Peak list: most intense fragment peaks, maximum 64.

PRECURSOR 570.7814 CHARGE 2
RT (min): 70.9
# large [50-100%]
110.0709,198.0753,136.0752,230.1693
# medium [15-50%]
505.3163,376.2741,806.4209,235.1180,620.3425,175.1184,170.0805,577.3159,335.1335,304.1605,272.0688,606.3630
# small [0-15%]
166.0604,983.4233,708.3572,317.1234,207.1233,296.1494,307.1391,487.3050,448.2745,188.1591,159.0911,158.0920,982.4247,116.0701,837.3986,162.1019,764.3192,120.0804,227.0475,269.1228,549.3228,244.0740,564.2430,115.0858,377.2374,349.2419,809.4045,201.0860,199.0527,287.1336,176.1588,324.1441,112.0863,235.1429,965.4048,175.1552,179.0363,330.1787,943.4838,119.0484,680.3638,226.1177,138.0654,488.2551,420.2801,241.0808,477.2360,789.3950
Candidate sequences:
  [TMT6plex]-FAEMEER (confident, 99%)
PTMs: a TMT 6/10/11-plex tag on the N-terminus
Precursor error: -0.1 ppm
Matched intensity: 23%
Backbone bonds with an ion: 6 of 6
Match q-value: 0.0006
Organism: Homo sapiens
Residues whose order the peaks leave open: none
Assigned peaks:
175.1184 y1+ +R
304.1605 y2+ +E
564.2430 y4+ +ME
764.3192 y6+ +AE
377.2374 b1+ +[TMT6plex]-F
448.2745 b2+ +A
577.3159 b3+ +E
708.3572 b4+ +M
837.3986 b5+ +E
158.0920 y1-NH3+
287.1336 y2-NH3+
349.2419 a1+
420.2801 a2+
549.3228 a3+
680.3638 a4+
809.4045 a5+
112.0863 imm. R-NH3
120.0804 imm. F
230.1693 tag ion

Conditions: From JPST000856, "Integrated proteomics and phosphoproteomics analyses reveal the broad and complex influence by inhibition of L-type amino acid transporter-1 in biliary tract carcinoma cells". The sample under study is from Homo sapiens. Sample conditions: strain: KKU-213; material: biliary tract cancer cells; extract: whole proteome. Digestion was done with trypsin. Acquisition was done on Q Exactive.